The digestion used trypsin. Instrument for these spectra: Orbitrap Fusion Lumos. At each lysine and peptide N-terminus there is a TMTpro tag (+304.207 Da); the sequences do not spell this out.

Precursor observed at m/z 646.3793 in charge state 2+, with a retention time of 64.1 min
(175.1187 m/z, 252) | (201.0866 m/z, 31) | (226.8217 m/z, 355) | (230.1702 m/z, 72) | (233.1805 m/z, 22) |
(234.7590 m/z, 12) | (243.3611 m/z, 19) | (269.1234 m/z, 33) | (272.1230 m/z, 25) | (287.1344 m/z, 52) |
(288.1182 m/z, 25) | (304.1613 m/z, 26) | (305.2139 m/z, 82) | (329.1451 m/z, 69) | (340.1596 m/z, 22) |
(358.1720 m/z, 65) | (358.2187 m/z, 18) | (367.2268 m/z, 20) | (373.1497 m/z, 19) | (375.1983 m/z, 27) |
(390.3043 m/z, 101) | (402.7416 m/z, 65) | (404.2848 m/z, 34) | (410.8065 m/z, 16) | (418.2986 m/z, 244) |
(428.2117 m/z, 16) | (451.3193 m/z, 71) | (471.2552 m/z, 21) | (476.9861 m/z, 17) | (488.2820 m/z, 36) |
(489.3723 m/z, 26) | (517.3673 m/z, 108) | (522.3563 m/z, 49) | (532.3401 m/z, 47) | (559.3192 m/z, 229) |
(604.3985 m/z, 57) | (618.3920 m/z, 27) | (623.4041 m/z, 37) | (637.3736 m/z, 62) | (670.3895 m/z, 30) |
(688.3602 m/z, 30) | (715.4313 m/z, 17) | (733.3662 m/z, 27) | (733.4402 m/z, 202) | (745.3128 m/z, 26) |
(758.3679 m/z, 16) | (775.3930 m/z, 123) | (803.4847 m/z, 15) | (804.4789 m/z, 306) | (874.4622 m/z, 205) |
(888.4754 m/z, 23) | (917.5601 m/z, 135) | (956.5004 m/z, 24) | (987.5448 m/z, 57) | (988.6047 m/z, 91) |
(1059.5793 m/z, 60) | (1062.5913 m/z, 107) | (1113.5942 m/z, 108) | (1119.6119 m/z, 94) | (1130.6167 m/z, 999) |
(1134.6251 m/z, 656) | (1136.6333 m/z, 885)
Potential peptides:
1. LVSEALAER, probability 99%
Mods: only the fixed ones | Elemental formula: C50[13C]7H99N13[15N]2O18 | Explained intensity: 38% | Bond coverage: 8 of 8 | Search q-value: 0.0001 | Measured neutral mass: 1290.744 Da | Residues the ladder does not order: none
Peak assignments:
y1+	175.12
y2-NH3+	287.13
int. SEA	288.12
y2+	304.16
cleaved tag	305.21
y3-NH3+	358.17
y3+	375.20
a1+	390.30
b1+	418.30
y4-NH3+	471.26
y4+	488.28
a2+	489.37
b2+	517.37
y5+	559.32
b3+	604.40
parent-H2O++	637.37
y6+	688.36
b4-H2O+	715.43
b4+	733.44
y7-NH3+	758.37
y7+	775.39
b5+	804.48
y8+	874.46
b6+	917.56
b7+	988.60